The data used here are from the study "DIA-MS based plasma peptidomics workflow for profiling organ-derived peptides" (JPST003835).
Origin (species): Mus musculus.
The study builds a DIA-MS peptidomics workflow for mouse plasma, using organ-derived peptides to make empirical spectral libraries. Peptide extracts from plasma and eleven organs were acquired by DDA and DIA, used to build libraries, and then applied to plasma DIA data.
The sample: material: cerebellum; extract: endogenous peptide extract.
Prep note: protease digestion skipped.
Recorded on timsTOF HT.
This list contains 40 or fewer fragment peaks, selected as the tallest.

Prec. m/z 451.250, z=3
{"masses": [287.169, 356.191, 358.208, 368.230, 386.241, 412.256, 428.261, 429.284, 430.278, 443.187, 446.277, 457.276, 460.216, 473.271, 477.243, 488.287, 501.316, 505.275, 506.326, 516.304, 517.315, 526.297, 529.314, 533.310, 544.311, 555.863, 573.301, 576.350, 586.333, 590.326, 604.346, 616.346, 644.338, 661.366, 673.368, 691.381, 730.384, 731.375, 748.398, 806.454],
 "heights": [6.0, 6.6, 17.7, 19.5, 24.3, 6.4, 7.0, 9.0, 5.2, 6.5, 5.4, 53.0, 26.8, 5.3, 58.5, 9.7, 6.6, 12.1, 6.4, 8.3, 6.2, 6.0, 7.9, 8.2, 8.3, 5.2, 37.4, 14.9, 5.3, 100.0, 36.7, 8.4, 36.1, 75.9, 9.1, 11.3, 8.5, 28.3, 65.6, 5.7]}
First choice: SAKVAFSAIRSTN
Confidence: high, 99%
Competing matches: none found
Formula: C58H98N18O19 | Calculated monoisotopic mass: 1350.7256 Da | From protein: Cerebellin-1 (Cbln1, Q9R171) | Taxon: Mus musculus
Interpreted peaks: b3 287.169 | b4-H2O 368.230 | b4 386.241 | SAIR internal 428.261 | a5 429.284 | KVAF internal 446.277 | b5 457.276 | y4-NH3 460.216 | y4 477.243 | b10++ 516.304 | y5-NH3 573.301 | a6 576.350 | b6-H2O 586.333 | y5 590.326 | b6 604.346 | y6-NH3 644.338 | y6 661.366 | b7-H2O 673.368 | b7 691.381 | y7-H2O 730.384 | y7-NH3 731.375 | y7 748.398